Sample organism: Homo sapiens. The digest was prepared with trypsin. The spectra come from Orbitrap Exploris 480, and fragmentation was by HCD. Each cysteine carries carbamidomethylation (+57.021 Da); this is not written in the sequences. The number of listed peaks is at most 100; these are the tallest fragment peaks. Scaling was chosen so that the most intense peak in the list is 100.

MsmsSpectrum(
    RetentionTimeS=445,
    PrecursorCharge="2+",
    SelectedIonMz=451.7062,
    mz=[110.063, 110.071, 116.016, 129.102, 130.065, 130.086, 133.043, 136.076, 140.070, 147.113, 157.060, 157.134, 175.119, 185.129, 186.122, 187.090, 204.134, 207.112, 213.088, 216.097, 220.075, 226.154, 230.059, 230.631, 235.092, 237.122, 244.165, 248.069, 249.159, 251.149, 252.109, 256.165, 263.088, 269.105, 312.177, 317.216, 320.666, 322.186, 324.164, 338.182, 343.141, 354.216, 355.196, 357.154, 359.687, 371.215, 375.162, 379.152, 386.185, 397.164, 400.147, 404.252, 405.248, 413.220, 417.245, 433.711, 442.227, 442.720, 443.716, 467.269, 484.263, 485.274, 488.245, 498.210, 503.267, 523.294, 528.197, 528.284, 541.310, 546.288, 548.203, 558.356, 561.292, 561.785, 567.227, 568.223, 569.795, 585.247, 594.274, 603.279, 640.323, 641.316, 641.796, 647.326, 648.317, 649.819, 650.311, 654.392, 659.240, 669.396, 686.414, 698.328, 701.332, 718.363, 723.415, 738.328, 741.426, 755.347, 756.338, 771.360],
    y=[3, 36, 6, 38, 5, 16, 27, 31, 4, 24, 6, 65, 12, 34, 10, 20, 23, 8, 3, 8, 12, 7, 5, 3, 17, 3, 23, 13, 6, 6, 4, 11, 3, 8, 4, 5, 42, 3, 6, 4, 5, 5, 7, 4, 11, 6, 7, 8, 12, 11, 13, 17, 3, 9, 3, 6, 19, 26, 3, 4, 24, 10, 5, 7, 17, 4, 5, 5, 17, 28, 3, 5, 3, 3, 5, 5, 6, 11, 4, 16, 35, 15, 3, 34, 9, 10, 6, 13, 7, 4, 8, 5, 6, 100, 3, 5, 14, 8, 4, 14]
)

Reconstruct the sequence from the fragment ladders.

The neutral mass of the precursor (m/z 451.7062, 2+) is 901.398 Da.

Stepping through the y ions from the C-terminus, beginning from water plus a proton (19.018):
y1 147.113: +128.095 = K
y2 244.165: +97.052 = P
y4 503.267: +259.102 = possibly C(+57.02) + V, or M + Q
y5 640.323: +137.056 = H
y6 771.360: +131.037 = M
Delta (MH+ - last y): 131.05 = M

b-ion series, N-terminus onward, starting at 1.007 (a proton):
b2 263.088: +262.081 = possibly D + F, or D + M(+15.99), or M + M
b3 400.147: +137.059 = H
b5 659.240: +259.093 = possibly C(+57.02) + V, or M + Q
Step from the final b ion to the whole peptide (MH+ - H2O): 225.15 = possibly K + P

These singly charged ions give only part of the sequence: MMH{259.093}PK.

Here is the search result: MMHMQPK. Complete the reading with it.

259.093 Da is MQ, whose residues add up to 259.099.
Calculated mass 901.397 Da; observed 901.398 Da.

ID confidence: good, 95%
Peak labels: 110.07 [imm H], 129.10 [y1-H2O], 130.09 [y1-NH3], 147.11 [y1], 226.15 [y2-H2O], 235.09 [a2], 244.17 [y2], 263.09 [b2], 320.67 [y5 2+], 355.20 [y3-NH3], 386.19 [y6 2+], 397.16 [internal HMQ], 400.15 [b3], 503.27 [y4], 640.32 [y5], 659.24 [b5], 771.36 [y6]